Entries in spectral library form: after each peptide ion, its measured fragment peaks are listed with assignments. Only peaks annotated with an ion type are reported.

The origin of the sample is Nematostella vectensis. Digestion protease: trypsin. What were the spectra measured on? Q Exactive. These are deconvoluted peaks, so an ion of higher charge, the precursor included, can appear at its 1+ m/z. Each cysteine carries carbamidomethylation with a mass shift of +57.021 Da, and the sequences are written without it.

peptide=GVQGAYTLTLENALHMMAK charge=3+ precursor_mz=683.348
147.113 14 y1
157.097 29 b2
186.087 10 internal QG
187.144 17 internal TL-CO
215.139 14 internal TL
218.150 13 y2
237.123 8 internal YT-CO
247.108 10 internal YT-H2O
257.124 15 internal QGA
265.118 12 internal YT
285.156 14 b3
292.129 7 internal GAY
349.190 17 y3
393.175 12 internal GAYT
480.225 21 y4
617.288 38 y5
730.372 18 y6
801.414 15 y7
818.423 7 y14²⁺
915.450 42 y8
1044.496 60 y9
1157.580 54 y10
1258.629 100 y11
1353.689 8 y12-H2O
1371.712 47 y12
1472.766 7 y13
1617.799 8 y14-H2O
1763.878 20 y16
1873.932 36 y17-H2O
ID confidence: very strong, 99%

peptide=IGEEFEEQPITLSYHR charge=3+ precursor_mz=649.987
136.076 30 Imm-Y
171.113 13 b2
175.119 15 y1
300.155 30 b3
316.113 14 internal GEE
388.150 7 internal EEF-H2O
406.162 8 internal EEF
429.198 6 b4
475.241 10 y3
562.272 29 y4
675.357 20 y5
705.310 6 b6
776.404 78 y6
889.490 12 y7
962.404 12 b8
986.541 100 y8
1096.582 13 y9-H2O
1114.607 10 y9
1834.855 9 y15
ID confidence: very strong, 99%

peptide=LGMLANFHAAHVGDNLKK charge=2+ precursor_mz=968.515
209.104 1 internal HA
275.206 2 y2
302.153 5 b3
373.187 1 internal GMLA
502.335 4 y4
583.294 2 b6-NH3
674.382 6 y6
725.879 2 y13²⁺
761.402 2 y14²⁺
773.446 2 y7
808.920 1 y15-H2O²⁺
817.929 4 y15²⁺
895.460 4 b17²⁺
895.954 5 b17²⁺+i
955.474 2 b9
960.006 10 prec-NH3²⁺
981.535 2 y9
1026.506 1 b10
1052.580 4 y10
1163.586 2 b11
1189.647 5 y11
1262.637 1 b12
1336.706 5 y12
1434.696 2 b14
1450.746 2 y13
1548.735 8 b15
1661.813 6 b16
1936.018 100 prec
ID confidence: very strong, 99%

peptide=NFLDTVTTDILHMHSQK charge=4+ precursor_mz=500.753
147.113 21 y1
173.093 12 y3-NH3²⁺
234.124 62 a2
262.119 24 b2
312.156 12 internal LDT-H2O
318.130 23 internal TTD
330.167 20 internal LDT
362.202 24 y3
375.201 33 b3
403.221 6 internal TVTT
431.215 9 internal TTDI
591.276 24 b5
596.798 6 y10-NH3²⁺
630.303 31 y5
747.374 5 y13-NH3²⁺
767.360 66 y6
813.401 6 y14²⁺
880.445 36 y7
993.531 31 y8
1108.562 49 y9
1209.601 62 y10
1292.641 17 y11-H2O
1310.654 100 y11
ID confidence: very strong, 99%